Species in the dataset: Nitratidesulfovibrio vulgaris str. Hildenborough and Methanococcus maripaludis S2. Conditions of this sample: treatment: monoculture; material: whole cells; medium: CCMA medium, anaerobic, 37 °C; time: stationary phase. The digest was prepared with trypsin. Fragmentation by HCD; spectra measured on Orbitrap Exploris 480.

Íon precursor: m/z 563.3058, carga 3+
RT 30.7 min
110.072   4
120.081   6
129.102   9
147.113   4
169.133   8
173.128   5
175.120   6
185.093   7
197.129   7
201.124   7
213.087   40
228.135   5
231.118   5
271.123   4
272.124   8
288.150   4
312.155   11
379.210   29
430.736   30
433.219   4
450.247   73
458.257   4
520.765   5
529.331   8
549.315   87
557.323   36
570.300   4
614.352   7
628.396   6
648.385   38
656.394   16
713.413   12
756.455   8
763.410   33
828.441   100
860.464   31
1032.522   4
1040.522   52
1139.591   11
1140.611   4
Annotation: 175.120 = y1 +R; 379.210 = y3 +GF; 450.247 = y4 +A; 549.315 = y5 +V; 648.385 = y6 +V; 763.410 = y7 +D; 860.464 = y8 +P; 430.736 = y8++; 1032.522 = y10 +GD; 288.150 = b2 +MR; 458.257 = b4 +IG; 557.323 = b5 +V; 656.394 = b6 +V; 713.413 = b7 +G; 828.441 = b8 +D; 1040.522 = b10 +PD; 520.765 = b10++; 1139.591 = b11 +V; 570.300 = b11++; 433.219 = y4-NH3; 271.123 = b2-NH3; 529.331 = a5; 628.396 = a6; 185.093 = internal DP-CO; 213.087 = internal DP; 228.135 = internal VAG; 272.124 = internal VGD; 312.155 = internal PDV; 120.081 = F immonium
Possible identities: {"MRIGVVGDPDVVAGFR": "high"}
Theoretical neutral mass: 1686.8876 Da; Precursor mass error: +4.7 ppm; Cleavages seen: 12 of 15; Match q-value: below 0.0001; Source protein: A-type ATP synthase subunit F (atpF, Q6LYE8); Location: 1-16; Residues whose order the peaks leave open: M1-R2, I3-G4, G14-F15